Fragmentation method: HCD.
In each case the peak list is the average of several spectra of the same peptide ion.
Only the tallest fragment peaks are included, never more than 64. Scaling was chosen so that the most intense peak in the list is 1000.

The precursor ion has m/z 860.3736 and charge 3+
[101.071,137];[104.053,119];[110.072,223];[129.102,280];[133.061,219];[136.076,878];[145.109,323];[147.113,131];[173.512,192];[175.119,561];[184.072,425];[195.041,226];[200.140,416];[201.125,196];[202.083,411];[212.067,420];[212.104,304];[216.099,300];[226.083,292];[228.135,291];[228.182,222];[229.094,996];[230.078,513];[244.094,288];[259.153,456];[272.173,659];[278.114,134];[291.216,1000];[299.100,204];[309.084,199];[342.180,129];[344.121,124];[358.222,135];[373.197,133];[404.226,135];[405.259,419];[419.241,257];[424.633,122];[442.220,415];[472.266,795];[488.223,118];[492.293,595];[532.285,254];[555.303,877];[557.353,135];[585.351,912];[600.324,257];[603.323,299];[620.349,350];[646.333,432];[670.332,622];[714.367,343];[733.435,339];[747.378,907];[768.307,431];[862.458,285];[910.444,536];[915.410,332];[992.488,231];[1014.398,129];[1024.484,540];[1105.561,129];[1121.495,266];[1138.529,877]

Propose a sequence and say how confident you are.
(itraq4)-NNS(ph)IDMNNSNINNYTNQQTR
Match confidence: 0.99

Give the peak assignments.
175.119: y1; 404.226: y3; 532.285: y4; 646.333: y5; 747.378: y6; 910.444: y7; 1024.484: y8; 1138.529: y9; 259.153: b1; 373.197: b2; 768.307: b5; 1121.495: y9-NH3; 442.220: b3-H3PO4; 555.303: b4-H3PO4; 670.332: b5-H3PO4; 915.410: b7-H3PO4; 342.180: internal NIN; 101.071: immonium Q; 104.053: immonium M; 136.076: immonium Y; 145.109: intact tag

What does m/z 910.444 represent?
The peak at m/z 910.444 is y7: the last 7 residues (YTNQQTR), charge 1+.

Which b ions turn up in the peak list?
b1, b2 and b5.

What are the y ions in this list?
y1, y3, y4, y5, y6, y7, y8 and y9.